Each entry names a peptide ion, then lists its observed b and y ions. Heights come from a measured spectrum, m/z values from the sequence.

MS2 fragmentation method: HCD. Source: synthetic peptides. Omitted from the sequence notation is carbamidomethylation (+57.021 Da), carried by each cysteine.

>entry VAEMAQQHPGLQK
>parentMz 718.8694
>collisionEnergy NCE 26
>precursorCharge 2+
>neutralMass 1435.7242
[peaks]
147.1128 -> I=128 "y1"
171.1128 -> I=282 "b2"
275.1714 -> I=77 "y2"
300.1554 -> I=461 "b3"
431.1959 -> I=103 "b4"
445.2769 -> I=103 "y4"
502.2330 -> I=128 "b5"
503.7751 -> I=128 "y9 2+"
542.3297 -> I=1000 "y5"
569.2953 -> I=359 "y10 2+"
630.2916 -> I=103 "b6"
633.8166 -> I=539 "y11 2+"
645.8166 -> I=51 "b12 2+"
669.3351 -> I=436 "y12 2+"
758.3502 -> I=103 "b7"
807.4471 -> I=179 "y7"
895.4091 -> I=410 "b8"
935.5057 -> I=282 "y8"
992.4619 -> I=51 "b9"
1006.5428 -> I=487 "y9"
1049.4833 -> I=26 "b10"
1137.5834 -> I=205 "y10"
1162.5674 -> I=128 "b11"
1266.6260 -> I=179 "y11"
1290.6260 -> I=103 "b12"
1337.6631 -> I=51 "y12"

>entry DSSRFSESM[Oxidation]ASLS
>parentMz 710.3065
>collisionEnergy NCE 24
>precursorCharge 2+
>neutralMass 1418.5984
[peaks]
106.0499 -> I=43 "y1"
203.0663 -> I=43 "b2"
219.1339 -> I=511 "y2"
306.1660 -> I=149 "y3"
377.2031 -> I=64 "y4"
446.1994 -> I=106 "b4"
522.2086 -> I=447 "b9 2+"
524.2385 -> I=43 "y5"
557.7271 -> I=851 "b10 2+"
593.2678 -> I=106 "b5"
601.2432 -> I=1000 "b11 2+"
611.2705 -> I=106 "y6"
657.7852 -> I=383 "b12 2+"
680.2998 -> I=170 "b6"
809.3424 -> I=362 "b7"
827.3452 -> I=43 "y8"
896.3745 -> I=128 "b8"
1043.4098 -> I=277 "b9"
1114.4470 -> I=404 "b10"
1201.4790 -> I=575 "b11"

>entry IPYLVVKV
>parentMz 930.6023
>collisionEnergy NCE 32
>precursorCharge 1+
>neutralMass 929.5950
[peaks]
211.1441 -> I=110 "b2"
246.1812 -> I=150 "y2"
345.2496 -> I=90 "y3"
374.2074 -> I=1000 "b3"
444.3181 -> I=60 "y4"
487.2915 -> I=450 "b4"
557.4021 -> I=50 "y5"
586.3599 -> I=440 "b5"
685.4283 -> I=140 "b6"
813.5233 -> I=60 "b7"
817.5182 -> I=70 "y7"

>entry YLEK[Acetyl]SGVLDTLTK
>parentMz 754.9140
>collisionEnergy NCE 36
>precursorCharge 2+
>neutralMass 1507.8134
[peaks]
147.1128 -> I=140 "y1"
248.1605 -> I=380 "y2"
277.1547 -> I=650 "b2"
361.2445 -> I=210 "y3"
406.1973 -> I=130 "b3"
462.2922 -> I=550 "y4"
552.3190 -> I=40 "y10 2+"
576.3028 -> I=50 "b4"
577.3192 -> I=390 "y5"
663.3348 -> I=20 "b5"
690.4033 -> I=540 "y6"
789.4716 -> I=110 "y7"
819.4247 -> I=30 "b7"
846.4931 -> I=530 "y8"
932.5088 -> I=10 "b8"
933.5251 -> I=1000 "y9"
1103.6306 -> I=330 "y10"
1232.6732 -> I=290 "y11"
1345.7573 -> I=20 "y12"

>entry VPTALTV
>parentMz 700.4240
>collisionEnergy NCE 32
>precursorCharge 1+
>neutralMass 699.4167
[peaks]
197.1284 -> I=180 "b2"
219.1339 -> I=130 "y2"
298.1761 -> I=220 "b3"
332.2180 -> I=20 "y3"
369.2133 -> I=1000 "b4"
403.2551 -> I=10 "y4"
482.2973 -> I=470 "b5"
583.3450 -> I=160 "b6"
601.3555 -> I=210 "y6"

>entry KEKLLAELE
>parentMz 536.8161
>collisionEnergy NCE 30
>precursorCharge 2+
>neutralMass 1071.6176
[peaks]
148.0604 -> I=850 "y1"
258.1448 -> I=70 "b2"
261.1445 -> I=1000 "y2"
306.7076 -> I=10 "b5 2+"
342.2262 -> I=40 "b6 2+"
386.2398 -> I=110 "b3"
390.1871 -> I=50 "y3"
406.7475 -> I=340 "b7 2+"
461.2242 -> I=70 "y4"
463.2895 -> I=490 "b8 2+"
499.3239 -> I=140 "b4"
574.3083 -> I=30 "y5"
612.4079 -> I=280 "b5"
683.4450 -> I=230 "b6"
687.3923 -> I=20 "y6"
812.4876 -> I=870 "b7"
815.4873 -> I=80 "y7"
925.5717 -> I=260 "b8"
944.5299 -> I=100 "y8"

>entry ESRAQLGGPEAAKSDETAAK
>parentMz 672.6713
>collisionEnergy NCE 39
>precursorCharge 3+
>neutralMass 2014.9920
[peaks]
145.0972 -> I=20 "y3 2+"
147.1128 -> I=440 "y1"
217.0819 -> I=20 "b2"
218.1499 -> I=380 "y2"
286.6430 -> I=20 "b5 2+"
289.1870 -> I=180 "y3"
371.6957 -> I=20 "b7 2+"
373.1830 -> I=130 "b3"
390.2347 -> I=180 "y4"
400.2065 -> I=80 "b8 2+"
425.2193 -> I=70 "y8 2+"
444.2201 -> I=70 "b4"
448.7329 -> I=40 "b9 2+"
460.7378 -> I=30 "y9 2+"
496.2564 -> I=40 "y10 2+"
513.2542 -> I=80 "b10 2+"
519.2773 -> I=140 "y5"
548.7727 -> I=30 "b11 2+"
572.2787 -> I=300 "b5"
609.3041 -> I=40 "y12 2+"
634.3043 -> I=100 "y6"
637.8148 -> I=10 "y13 2+"
666.3255 -> I=10 "y14 2+"
685.3628 -> I=180 "b6"
691.8548 -> I=40 "b14 2+"
721.3363 -> I=430 "y7"
722.8676 -> I=10 "y15 2+"
742.3842 -> I=270 "b7"
749.3682 -> I=60 "b15 2+"
799.4057 -> I=1000 "b8"
813.8895 -> I=30 "b16 2+"
849.4312 -> I=190 "y8"
864.4134 -> I=10 "b17 2+"
896.4584 -> I=40 "b9"
920.4683 -> I=130 "y9"
991.5055 -> I=110 "y10"
1025.5011 -> I=320 "b10"
1096.5382 -> I=130 "b11"
1120.5481 -> I=30 "y11"
1167.5753 -> I=180 "b12"
1217.6008 -> I=10 "y12"
1295.6703 -> I=20 "b13"

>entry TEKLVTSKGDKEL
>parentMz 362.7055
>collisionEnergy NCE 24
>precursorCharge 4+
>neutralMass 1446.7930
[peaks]
132.1019 -> I=80 "y1"
231.0975 -> I=60 "b2"
286.1761 -> I=20 "b5 2+"
293.1590 -> I=30 "y8 3+"
326.1818 -> I=20 "y9 3+"
345.1951 -> I=90 "y6 2+"
359.1925 -> I=50 "b3"
388.7111 -> I=210 "y7 2+"
406.5748 -> I=120 "y11 3+"
439.2349 -> I=1000 "y8 2+"
439.5734 -> I=120 "b12 3+"
449.5891 -> I=250 "y12 3+"
472.2766 -> I=190 "b4"
488.7691 -> I=220 "y9 2+"
504.2664 -> I=20 "y4"
530.2877 -> I=10 "b10 2+"
545.3112 -> I=130 "y10 2+"
561.2878 -> I=160 "y5"
571.3450 -> I=30 "b5"
594.3351 -> I=10 "b11 2+"
609.3586 -> I=20 "y11 2+"
689.3828 -> I=60 "y6"
776.4149 -> I=40 "y7"
877.4625 -> I=40 "y8"

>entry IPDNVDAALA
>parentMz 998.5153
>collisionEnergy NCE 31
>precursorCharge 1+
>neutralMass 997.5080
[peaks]
211.1441 -> I=40 "b2"
440.2140 -> I=150 "b4"
539.2824 -> I=390 "b5"
654.3093 -> I=370 "b6"
725.3464 -> I=300 "b7"
796.3835 -> I=1000 "b8"
885.4312 -> I=100 "y9"
909.4677 -> I=410 "b9"

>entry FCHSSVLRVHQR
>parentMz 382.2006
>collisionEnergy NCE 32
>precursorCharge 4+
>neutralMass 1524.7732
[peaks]
175.1190 -> I=220 "y1"
220.6219 -> I=20 "y3 2+"
223.0863 -> I=20 "b3 2+"
270.1561 -> I=10 "y4 2+"
303.1775 -> I=70 "y2"
308.1064 -> I=10 "b2"
348.2066 -> I=40 "y5 2+"
404.7487 -> I=260 "y6 2+"
406.8987 -> I=180 "y10 3+"
440.2365 -> I=90 "y3"
445.1653 -> I=50 "b3"
460.2422 -> I=120 "y11 3+"
497.7989 -> I=320 "y8 2+"
539.3049 -> I=120 "y4"
541.3149 -> I=1000 "y9 2+"
609.8444 -> I=110 "y10 2+"

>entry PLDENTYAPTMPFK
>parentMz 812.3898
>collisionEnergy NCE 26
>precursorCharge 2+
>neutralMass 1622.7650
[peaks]
147.1128 -> I=120 "y1"
211.1441 -> I=330 "b2"
294.1812 -> I=60 "y2"
326.1711 -> I=360 "b3"
391.2340 -> I=1000 "y3"
455.2137 -> I=310 "b4"
522.2745 -> I=110 "y4"
569.2566 -> I=170 "b5"
623.3221 -> I=30 "y5"
670.3043 -> I=130 "b6"
720.3749 -> I=950 "y6"
763.8634 -> I=30 "y13 2+"
791.4120 -> I=610 "y7"
833.3676 -> I=110 "b7"
904.4047 -> I=200 "b8"
954.4753 -> I=500 "y8"
1001.4575 -> I=10 "b9"
1055.5231 -> I=290 "y9"
1102.5051 -> I=50 "b10"
1169.5659 -> I=290 "y10"
1233.5457 -> I=110 "b11"
1298.6085 -> I=140 "y11"
1413.6355 -> I=410 "y12"
1526.7196 -> I=70 "y13"

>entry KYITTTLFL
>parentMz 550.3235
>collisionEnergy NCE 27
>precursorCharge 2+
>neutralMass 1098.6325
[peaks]
132.1019 -> I=330 "y1"
279.1703 -> I=610 "y2"
392.2544 -> I=10 "y3"
405.2496 -> I=80 "b3"
411.2420 -> I=10 "b7 2+"
493.3021 -> I=10 "y4"
506.2973 -> I=40 "b4"
607.3450 -> I=40 "b5"
708.3926 -> I=270 "b6"
821.4767 -> I=1000 "b7"
968.5452 -> I=350 "b8"

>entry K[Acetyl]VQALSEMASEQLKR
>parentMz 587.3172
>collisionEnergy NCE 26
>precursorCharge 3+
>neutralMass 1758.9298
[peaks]
175.1190 -> I=30 "y1"
270.1812 -> I=200 "b2"
303.2139 -> I=20 "y2"
380.7192 -> I=20 "y6 2+"
398.2398 -> I=50 "b3"
416.2378 -> I=30 "y7 2+"
416.2980 -> I=10 "y3"
469.2769 -> I=40 "b4"
481.7580 -> I=30 "y8 2+"
544.3566 -> I=30 "y4"
546.2793 -> I=20 "y9 2+"
582.3610 -> I=20 "b5"
589.7953 -> I=130 "y10 2+"
646.3373 -> I=140 "y11 2+"
673.3992 -> I=40 "y5"
681.8559 -> I=290 "y12 2+"
745.8852 -> I=1000 "y13 2+"
760.4312 -> I=160 "y6"
795.4194 -> I=140 "y14 2+"
798.4356 -> I=40 "b7"
831.4683 -> I=90 "y7"
962.5088 -> I=50 "y8"
1091.5514 -> I=20 "y9"
1178.5834 -> I=50 "y10"
1291.6675 -> I=20 "y11"